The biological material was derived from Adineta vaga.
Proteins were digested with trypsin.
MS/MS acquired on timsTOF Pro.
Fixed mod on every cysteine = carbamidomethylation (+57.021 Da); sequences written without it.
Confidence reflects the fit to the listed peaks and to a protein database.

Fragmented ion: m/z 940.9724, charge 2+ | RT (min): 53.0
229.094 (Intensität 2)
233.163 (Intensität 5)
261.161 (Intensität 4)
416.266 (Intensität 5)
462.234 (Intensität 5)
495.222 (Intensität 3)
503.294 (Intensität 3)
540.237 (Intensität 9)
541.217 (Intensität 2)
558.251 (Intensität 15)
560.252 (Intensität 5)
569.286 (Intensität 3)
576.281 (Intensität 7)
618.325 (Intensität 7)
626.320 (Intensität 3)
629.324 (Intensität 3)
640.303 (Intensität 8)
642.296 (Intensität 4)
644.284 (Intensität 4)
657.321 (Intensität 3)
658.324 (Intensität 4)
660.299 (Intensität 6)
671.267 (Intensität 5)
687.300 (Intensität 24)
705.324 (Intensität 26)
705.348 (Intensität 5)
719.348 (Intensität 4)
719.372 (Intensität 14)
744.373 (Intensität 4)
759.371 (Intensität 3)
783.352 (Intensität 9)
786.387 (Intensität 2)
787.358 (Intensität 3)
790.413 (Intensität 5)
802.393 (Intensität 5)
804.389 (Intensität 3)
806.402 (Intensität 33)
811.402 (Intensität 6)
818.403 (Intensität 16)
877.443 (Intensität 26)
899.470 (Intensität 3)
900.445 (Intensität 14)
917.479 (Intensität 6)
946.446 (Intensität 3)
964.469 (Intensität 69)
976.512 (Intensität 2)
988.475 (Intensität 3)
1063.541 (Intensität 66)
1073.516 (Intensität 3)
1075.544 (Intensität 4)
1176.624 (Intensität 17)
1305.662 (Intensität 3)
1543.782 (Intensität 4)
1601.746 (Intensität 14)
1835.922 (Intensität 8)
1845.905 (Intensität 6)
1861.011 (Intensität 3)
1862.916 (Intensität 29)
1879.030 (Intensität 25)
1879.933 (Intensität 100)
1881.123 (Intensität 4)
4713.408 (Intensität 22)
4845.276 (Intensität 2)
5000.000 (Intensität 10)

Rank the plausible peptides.
FLSNNEIVSASTDSQLR (confidence 99%)

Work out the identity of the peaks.
416.266  y3+
503.294  y4+
618.325  y5+
719.372  y6+
806.402  y7+
877.443  y8+
964.469  y9+
1063.541  y10+
1176.624  y11+
1305.662  y12+
261.161  b2+
462.234  b4+
576.281  b5+
705.324  b6+
818.403  b7+
917.479  b8+
1075.544  b10+
946.446  y9-H2O+
802.393  y15-NH3++
687.300  b6-H2O+
899.470  b8-H2O+
900.445  b8-NH3+
233.163  a2+
790.413  a7+
229.094  int(NN)

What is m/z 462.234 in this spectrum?
Identity of m/z 462.234: b4+ - the first 4 residues (FLSN), charge 1+.